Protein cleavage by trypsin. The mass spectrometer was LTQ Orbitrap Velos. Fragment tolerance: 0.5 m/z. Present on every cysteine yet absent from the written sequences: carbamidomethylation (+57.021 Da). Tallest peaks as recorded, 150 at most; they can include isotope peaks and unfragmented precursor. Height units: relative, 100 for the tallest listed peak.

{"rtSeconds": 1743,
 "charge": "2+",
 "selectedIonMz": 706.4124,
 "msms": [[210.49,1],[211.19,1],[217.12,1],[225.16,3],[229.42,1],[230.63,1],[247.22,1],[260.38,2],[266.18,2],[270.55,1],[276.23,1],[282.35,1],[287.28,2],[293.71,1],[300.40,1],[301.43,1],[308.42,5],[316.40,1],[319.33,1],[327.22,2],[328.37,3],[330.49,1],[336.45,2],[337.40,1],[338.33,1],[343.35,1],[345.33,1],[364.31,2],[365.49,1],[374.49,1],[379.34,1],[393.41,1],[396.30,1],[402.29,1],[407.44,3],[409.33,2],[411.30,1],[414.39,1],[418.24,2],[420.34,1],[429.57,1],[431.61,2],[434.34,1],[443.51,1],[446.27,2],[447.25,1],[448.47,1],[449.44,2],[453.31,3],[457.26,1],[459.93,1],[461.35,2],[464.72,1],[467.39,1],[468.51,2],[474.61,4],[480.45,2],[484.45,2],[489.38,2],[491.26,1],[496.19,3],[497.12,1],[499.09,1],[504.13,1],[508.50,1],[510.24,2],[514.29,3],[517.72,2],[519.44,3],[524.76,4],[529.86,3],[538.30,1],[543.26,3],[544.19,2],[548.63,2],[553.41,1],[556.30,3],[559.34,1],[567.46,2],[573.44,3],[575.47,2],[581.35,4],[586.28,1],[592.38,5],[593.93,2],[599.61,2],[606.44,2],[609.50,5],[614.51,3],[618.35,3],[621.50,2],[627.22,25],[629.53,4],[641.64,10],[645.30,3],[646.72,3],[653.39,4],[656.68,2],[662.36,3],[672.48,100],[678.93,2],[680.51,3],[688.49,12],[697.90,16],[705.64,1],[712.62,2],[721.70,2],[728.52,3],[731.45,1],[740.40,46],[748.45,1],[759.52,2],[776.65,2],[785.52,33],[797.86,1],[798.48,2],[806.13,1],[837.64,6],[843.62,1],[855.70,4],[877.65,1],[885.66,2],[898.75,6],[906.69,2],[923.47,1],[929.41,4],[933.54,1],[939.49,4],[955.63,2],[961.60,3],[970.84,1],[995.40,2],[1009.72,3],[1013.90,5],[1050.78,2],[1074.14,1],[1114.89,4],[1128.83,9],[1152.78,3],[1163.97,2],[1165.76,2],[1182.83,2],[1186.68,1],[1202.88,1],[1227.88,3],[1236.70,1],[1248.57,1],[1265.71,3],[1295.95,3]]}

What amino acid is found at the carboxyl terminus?
Lysine, written K.

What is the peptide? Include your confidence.
AIVDDILPPAFLK (0.99)

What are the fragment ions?
y6 (672.48); b7 (740.40); y7 (785.52); b6 (627.22); y10 (1128.83); b8 (837.64); y8 (898.75); b6-H2O (609.50); b5 (514.29); b12 (1265.71); b11 (1152.78); y3 (407.44); y11 (1227.88); y5 (575.47)

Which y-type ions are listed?
y3, y5, y6, y7, y8, y10 and y11.

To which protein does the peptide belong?
MA3 DOMAIN-CONTAINING TRANSLATION REGULATORY FACTOR 2 (MRF2, O80548), residues 195 to 207; number of other genes with the same peptide: 2.